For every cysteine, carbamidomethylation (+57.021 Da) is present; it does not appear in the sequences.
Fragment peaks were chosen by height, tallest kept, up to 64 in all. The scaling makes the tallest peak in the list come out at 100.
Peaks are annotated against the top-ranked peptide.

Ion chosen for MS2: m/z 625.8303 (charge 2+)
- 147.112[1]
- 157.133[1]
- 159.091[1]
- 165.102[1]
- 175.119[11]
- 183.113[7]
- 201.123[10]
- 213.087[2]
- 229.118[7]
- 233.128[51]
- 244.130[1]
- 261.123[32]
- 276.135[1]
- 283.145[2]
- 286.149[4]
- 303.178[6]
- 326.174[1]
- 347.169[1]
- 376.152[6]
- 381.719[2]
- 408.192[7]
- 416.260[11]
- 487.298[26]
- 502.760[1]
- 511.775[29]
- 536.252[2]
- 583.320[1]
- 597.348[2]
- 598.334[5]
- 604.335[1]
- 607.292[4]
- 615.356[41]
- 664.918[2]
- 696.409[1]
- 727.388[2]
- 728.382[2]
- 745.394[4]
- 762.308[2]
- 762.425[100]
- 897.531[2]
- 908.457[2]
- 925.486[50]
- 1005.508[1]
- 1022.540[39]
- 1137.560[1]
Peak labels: y6 762.425 | internal PY-CO 233.128 | y7 925.486 | y5 615.356 | y8 1022.540 | internal PY 261.123 | y8²⁺ 511.775 | y4 487.298 | y3 416.260 | y1 175.119 | a2 201.123 | internal PYF 408.192 | b2 229.118 | y2 303.178 | internal DPY 376.152 | y5-NH3 598.334 | y2-NH3 286.149 | y6-NH3 745.394 | internal DP 213.087 | internal PYFQ 536.252 | y7-NH3 908.457 | y6²⁺ 381.719 | y8-NH3 1005.508 | internal FQ 276.135 | y9 1137.560 | b3 326.174 | internal FQA 347.169
Call: LDPYFQALQR
Confidence in the match: confident, 99%
Chemical formula: C58H87N15O16 | Theoretical neutral mass: 1249.6455 Da | Precursor mass error: +0.4 ppm | Explained intensity: 93% | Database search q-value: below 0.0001 | Species: Bdellovibrio bacteriovorus | Neutral mass: 1249.646 Da | Residues the ladder does not order: none

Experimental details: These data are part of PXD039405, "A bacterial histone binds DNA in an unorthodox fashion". Experimental condition: organism: Bdellovibrio bacteriovorus; material: cells; extract: whole cell extract; method: Q Exactive, HCD, 120 min gradient. Protease used: trypsin. Dissociation method: HCD.